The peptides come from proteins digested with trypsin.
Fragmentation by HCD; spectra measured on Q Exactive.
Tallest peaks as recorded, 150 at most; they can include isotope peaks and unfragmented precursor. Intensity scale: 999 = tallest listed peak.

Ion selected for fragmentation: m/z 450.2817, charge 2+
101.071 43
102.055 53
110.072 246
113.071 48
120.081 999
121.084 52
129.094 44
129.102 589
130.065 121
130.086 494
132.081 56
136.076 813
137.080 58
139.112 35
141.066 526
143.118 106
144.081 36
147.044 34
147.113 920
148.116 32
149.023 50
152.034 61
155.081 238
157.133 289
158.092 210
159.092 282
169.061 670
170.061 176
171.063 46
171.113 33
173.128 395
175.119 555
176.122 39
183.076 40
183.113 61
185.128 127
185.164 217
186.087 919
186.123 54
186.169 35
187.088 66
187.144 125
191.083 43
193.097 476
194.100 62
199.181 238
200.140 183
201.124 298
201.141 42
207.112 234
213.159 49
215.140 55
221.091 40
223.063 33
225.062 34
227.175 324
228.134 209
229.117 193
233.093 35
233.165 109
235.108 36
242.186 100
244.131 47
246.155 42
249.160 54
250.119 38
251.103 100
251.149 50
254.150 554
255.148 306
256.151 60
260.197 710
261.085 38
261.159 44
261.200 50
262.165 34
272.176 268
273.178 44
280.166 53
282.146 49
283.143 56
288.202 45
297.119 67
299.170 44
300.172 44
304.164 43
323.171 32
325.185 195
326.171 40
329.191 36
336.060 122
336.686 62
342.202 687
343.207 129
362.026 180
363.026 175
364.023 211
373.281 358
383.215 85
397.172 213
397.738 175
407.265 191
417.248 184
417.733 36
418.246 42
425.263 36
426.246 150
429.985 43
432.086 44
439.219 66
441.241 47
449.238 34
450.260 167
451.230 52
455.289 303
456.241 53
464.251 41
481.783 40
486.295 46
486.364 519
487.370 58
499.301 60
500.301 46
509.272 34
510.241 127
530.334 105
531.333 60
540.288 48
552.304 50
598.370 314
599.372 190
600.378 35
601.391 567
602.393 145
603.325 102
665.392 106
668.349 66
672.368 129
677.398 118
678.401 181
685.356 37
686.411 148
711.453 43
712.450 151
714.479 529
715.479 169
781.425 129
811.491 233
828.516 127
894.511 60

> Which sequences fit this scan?
ANLDILIK 99%

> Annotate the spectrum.
y1 +K at 147.113 | y2 +I at 260.197 | y3 +L at 373.281 | y4 +I at 486.364 | y5 +D at 601.391 | y6 +L at 714.479 | y7 +N at 828.516 | b2 +AN at 186.087 | b3 +L at 299.170 | y1-H2O at 129.102 | y1-NH3 at 130.086 | y2-H2O at 242.186 | y7-NH3 at 811.491 | b2-NH3 at 169.061 | b3-NH3 at 282.146 | b4-NH3 at 397.172 | b5-H2O at 509.272 | a2 at 158.092 | int. LDI at 342.202 | int. LDIL at 455.289 | int. NLDI at 456.241 | y1 isotope at 148.116 | y2 isotope at 261.200 | int. LDI isotope at 343.207 | y4 isotope at 487.370 | y5 isotope at 602.393 | y6 isotope at 715.479

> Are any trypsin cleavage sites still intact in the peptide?
Missed sites: 0.

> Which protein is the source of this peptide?
Ig-like domain-containing protein (HLA-DRA, A0ABI7Z7U1), residues 93 to 100; number of other genes with the same peptide: 2.

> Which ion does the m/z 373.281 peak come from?
m/z 373.281: y3, the last 3 residues (LIK), charge 1+.